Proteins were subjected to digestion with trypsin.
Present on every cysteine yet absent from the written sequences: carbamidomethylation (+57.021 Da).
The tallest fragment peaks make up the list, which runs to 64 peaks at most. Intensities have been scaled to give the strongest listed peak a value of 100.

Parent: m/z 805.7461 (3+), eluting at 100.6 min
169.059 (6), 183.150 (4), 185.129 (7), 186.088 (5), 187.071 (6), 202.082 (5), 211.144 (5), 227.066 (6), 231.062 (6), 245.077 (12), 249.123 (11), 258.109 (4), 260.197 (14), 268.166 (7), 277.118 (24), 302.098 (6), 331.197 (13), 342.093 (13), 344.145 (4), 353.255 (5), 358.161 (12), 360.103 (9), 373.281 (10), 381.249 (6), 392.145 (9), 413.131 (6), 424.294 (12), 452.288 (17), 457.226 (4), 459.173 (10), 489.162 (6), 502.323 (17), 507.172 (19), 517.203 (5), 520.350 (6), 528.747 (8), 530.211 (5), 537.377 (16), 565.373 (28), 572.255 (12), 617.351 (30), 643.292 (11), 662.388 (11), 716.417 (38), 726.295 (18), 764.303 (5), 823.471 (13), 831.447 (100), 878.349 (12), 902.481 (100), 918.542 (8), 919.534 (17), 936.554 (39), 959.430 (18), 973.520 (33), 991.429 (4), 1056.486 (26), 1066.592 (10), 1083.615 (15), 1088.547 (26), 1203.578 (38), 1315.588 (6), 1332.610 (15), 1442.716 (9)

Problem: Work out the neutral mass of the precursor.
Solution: 2414.216 Da, where the mass equals 3 times (m/z − 1.00728).

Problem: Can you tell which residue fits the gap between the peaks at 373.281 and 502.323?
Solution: The residue matching the gap of 129.042 is glutamate (E), residue mass 129.043.

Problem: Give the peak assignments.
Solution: 260.197 (y(2)); 373.281 (y(3)); 502.323 (y(4)); 617.351 (y(5)); 716.417 (y(6)); 831.447 (y(7)); 902.481 (y(8)); 973.520 (y(9)); 1088.547 (y(10)); 1203.578 (y(11)); 1332.610 (y(12)); 185.129 (b(2)); 452.288 (b(5)); 565.373 (b(6)); 823.471 (b(9)); 936.554 (b(10)); 1083.615 (b(11)); 1442.716 (b(14)); 1315.588 (y(12)-17); 662.388 (b(7)-17); 918.542 (b(10)-18); 919.534 (b(10)-17); 1066.592 (b(11)-17); 424.294 (a(5)); 537.377 (a(6)); 183.150 (int(PL-28)); 187.071 (int(DA)); 202.082 (int(NS)); 211.144 (int(PL)); 227.066 (int(ED-18)); 231.062 (int(DD)); 245.077 (int(ED)); 249.123 (int(FE-28)); 258.109 (int(DAA)); 268.166 (int(LGP)); 277.118 (int(FE)); 302.098 (int(DDA)); 342.093 (int(EDD-18)); 344.145 (int(VDE)); 358.161 (int(DEL)); 360.103 (int(EDD)); 381.249 (int(LGPL)); 392.145 (int(FED)); 457.226 (int(VDEL)); 459.173 (int(DVDE)); 507.172 (int(FEDD))

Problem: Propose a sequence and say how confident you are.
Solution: ALGPLLNSGLFEDDAADVDELIK, very strong, 99%

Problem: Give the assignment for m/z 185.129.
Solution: The peak at m/z 185.129 comes from b(2), that is, the first 2 residues (AL), charge 1+.

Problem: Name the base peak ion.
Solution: m/z 902.481: y(8), the last 8 residues (ADVDELIK), charge 1+.

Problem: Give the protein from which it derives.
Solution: DNA replication licensing factor MCM3 (SMACR_01848, A0A8S9A313), residues 889 to 911.